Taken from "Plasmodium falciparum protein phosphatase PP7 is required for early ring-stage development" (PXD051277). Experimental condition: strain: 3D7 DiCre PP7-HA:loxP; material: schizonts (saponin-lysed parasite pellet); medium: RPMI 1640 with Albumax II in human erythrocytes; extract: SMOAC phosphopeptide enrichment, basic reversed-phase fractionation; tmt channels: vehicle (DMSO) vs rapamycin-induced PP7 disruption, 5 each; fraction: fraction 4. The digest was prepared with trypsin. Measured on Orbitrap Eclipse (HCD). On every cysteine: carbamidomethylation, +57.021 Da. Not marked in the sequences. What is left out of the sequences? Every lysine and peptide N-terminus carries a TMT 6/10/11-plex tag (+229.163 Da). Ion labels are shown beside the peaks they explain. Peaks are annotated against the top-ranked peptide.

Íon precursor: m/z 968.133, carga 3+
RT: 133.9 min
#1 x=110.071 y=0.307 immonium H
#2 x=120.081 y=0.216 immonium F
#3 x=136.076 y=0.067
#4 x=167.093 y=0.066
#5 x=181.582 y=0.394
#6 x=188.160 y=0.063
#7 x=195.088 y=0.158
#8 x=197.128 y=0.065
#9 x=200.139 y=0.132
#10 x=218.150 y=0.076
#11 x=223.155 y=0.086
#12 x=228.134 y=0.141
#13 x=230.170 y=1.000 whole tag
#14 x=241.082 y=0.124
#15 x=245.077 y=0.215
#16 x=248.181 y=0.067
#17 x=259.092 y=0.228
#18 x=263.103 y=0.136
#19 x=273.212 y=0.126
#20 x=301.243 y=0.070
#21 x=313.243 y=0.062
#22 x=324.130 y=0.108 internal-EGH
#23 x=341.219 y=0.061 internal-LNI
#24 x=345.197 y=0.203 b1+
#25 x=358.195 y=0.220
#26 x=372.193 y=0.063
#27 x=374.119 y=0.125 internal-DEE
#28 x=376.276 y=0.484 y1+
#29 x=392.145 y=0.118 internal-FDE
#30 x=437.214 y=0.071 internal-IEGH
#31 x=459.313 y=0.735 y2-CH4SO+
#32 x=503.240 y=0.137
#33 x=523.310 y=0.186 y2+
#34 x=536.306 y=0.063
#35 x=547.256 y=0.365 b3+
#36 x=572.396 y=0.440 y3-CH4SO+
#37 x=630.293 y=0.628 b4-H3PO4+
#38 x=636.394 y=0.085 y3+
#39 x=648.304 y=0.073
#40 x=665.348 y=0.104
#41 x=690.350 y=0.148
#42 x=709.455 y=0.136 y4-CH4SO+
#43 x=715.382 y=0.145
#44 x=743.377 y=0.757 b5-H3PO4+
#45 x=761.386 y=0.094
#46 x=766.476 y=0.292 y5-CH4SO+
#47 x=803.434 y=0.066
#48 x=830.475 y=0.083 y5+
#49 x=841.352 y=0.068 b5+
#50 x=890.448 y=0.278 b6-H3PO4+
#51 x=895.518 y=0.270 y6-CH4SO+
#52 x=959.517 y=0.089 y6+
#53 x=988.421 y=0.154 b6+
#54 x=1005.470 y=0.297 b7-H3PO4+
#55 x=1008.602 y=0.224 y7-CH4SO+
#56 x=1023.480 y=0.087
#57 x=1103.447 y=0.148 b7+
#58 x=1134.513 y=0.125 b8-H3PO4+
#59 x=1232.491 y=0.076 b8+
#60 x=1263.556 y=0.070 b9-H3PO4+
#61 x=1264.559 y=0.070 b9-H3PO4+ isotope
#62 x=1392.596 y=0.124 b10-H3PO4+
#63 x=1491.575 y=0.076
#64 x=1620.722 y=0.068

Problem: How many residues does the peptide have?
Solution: Its length is 20 residues.

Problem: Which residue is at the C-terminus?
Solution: Residue: lysine (K).

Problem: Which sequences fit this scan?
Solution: DSDT[Phospho]IFDEEELNIIEGHIM[Oxidation]K (0.99)

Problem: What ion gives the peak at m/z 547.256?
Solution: m/z 547.256, ion b3+, the first 3 residues (DSD), charge 1+.

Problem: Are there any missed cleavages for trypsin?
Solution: It has none.